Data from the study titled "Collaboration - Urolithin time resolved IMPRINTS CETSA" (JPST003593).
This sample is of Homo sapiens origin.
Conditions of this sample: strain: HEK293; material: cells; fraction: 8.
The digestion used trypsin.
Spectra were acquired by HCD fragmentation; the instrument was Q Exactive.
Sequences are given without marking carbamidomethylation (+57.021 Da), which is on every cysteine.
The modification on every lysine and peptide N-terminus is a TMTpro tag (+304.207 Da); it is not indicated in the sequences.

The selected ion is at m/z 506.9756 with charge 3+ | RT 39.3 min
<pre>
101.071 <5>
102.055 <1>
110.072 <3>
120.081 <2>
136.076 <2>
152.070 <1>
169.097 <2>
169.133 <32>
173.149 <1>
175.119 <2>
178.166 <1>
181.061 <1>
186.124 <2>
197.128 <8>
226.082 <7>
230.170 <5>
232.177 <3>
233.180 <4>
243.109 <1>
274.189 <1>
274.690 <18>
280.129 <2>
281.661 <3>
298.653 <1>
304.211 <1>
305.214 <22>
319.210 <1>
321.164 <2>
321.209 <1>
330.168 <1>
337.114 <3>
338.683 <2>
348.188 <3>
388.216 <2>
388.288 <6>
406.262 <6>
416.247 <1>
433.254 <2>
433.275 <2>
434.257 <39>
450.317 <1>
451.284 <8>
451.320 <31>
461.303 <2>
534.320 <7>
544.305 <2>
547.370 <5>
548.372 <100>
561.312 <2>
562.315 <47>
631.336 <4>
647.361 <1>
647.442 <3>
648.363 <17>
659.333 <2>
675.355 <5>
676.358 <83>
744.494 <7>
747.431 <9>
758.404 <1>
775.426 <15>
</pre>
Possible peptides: {"EQNVPVPK": "99%"}
Modifications: only the fixed ones | Mass error: -0.9 ppm | Matched intensity: 82% | Bonds covered: 7 of 7 | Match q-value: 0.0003 | Precursor neutral mass: 1517.905 Da | Order not fixed by the main ion series: none
Labelled peaks: [(451.320, "y1"), (548.372, "y2"), (274.690, "y2^2"), (647.442, "y3"), (744.494, "y4"), (434.257, "b1"), (562.315, "b2"), (676.358, "b3"), (775.426, "b4"), (544.305, "b2-H2O"), (659.333, "b3-NH3"), (758.404, "b4-NH3"), (406.262, "a1"), (534.320, "a2"), (648.363, "a3"), (747.431, "a4"), (169.133, "internal VP-CO"), (197.128, "internal VP"), (243.109, "internal QN"), (101.071, "Q immonium"), (102.055, "E immonium"), (305.214, "whole tag")]